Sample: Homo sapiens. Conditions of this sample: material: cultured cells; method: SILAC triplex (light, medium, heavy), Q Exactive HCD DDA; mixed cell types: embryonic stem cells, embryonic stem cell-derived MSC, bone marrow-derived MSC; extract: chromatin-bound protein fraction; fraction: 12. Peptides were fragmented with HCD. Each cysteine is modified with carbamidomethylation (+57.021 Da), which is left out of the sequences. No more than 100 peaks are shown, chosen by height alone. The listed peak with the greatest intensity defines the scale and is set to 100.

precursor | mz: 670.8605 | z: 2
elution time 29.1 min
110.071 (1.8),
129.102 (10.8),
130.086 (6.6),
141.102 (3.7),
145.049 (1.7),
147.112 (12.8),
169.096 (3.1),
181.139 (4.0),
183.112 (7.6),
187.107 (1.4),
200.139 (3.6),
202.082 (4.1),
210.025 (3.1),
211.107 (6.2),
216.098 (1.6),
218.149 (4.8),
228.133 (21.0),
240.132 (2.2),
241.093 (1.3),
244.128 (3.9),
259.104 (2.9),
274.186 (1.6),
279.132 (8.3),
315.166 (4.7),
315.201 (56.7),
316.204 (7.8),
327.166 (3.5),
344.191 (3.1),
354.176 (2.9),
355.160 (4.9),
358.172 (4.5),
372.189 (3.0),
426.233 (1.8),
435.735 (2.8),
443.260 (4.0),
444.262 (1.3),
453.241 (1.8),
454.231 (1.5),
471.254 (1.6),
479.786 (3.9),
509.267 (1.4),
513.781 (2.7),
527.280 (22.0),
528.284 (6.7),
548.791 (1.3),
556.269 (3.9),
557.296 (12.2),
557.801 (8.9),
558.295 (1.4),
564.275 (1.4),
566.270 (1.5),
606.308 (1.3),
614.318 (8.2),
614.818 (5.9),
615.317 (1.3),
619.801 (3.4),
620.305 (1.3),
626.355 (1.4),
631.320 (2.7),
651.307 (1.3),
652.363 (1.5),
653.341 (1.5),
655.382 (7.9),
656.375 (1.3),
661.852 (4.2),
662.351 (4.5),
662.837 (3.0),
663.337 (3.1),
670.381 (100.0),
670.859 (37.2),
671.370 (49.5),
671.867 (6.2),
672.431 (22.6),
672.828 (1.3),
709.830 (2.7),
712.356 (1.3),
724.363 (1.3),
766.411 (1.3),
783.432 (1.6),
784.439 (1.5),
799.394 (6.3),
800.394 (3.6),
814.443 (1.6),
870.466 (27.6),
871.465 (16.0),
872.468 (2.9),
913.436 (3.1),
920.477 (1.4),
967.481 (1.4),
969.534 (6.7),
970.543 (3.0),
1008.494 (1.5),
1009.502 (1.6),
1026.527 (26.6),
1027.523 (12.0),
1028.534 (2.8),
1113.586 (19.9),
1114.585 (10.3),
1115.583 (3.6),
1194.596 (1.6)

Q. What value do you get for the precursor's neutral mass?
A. With 1.00728 as the proton mass, (m/z − 1.00728) × 2 = 1339.706 Da.

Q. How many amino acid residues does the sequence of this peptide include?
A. 13 residues long.

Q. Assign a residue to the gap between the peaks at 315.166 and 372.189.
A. Taking the difference yields 57.023, in agreement with glycine (G), residue mass 57.021.

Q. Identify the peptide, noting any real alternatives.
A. LNSGVSQKPDPAK (prob. 0.99)

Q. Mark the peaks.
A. y3 315.20, prec++ 670.86, y8 870.47, b10 1026.53, y5 527.28, b2 228.13, y11 1113.59, y8 isotope 871.47, y1 147.11, y11++ 557.30, b10 isotope 1027.52, y1-H2O 129.10, y11 isotope 1114.59, y11++ isotope 557.80, y12++ 614.32, y6 655.38, y3 isotope 316.20, y5 isotope 528.28, y9 969.53, y1-NH3 130.09, b2-NH3 211.11, y12++ isotope 614.82, b4-NH3 355.16, y2 218.15, b3 315.17, prec-NH3++ 662.35, int(NSGV) 358.17, prec-H2O++ 661.85, int(NS) 202.08, a5 443.26, int(SGV) 244.13, int(PA-CO) 141.10, a2 200.14, y11 2nd isotope 1115.58, a4 344.19, int(PA) 169.10, y9 isotope 970.54, b4 372.19, y8 2nd isotope 872.47, int(NSG) 259.10, b4-H2O 354.18, y8++ 435.74, b10 2nd isotope 1028.53, y10++ 513.78, b5-H2O 453.24, b8 814.44, y7 783.43, int(SQ) 216.10, b5 471.25, b5-NH3 454.23, y7 isotope 784.44, int(VS) 187.11, y5-H2O 509.27, int(NSG-H2O) 241.09, a5 isotope 444.26, y7-NH3 766.41, y12++ 2nd isotope 615.32

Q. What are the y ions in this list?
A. y1, y2, y3, y5, y6, y7, y8, y9, y10, y11 and y12.

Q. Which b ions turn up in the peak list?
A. b2, b3, b4, b5, b8 and b10.

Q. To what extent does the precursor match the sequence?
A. The mass error is -2.3 ppm, as the calculated m/z is 670.8621.